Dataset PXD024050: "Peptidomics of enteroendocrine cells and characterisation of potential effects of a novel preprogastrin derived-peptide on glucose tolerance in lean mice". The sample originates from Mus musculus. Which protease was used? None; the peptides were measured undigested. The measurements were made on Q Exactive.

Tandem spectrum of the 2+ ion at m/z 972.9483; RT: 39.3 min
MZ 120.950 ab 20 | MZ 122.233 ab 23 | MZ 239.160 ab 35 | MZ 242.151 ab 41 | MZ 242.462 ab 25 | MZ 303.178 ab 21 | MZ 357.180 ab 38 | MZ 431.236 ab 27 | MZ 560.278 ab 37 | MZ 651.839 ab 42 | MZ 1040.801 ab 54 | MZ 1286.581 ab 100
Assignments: 303.178 = y(2) +RQ; 431.236 = y(3) +Q; 560.278 = y(4) +E; 1286.581 = y(11); 242.151 = b(2) +LQ; 357.180 = b(3) +D
Top candidate: LQDASSGPGTNEDLEQRQ, 90%
Modified residues: none | Theoretical neutral mass: 1943.8821 Da | Error: -0.0 ppm | Matched intensity: 57% | Bond coverage: 6 of 17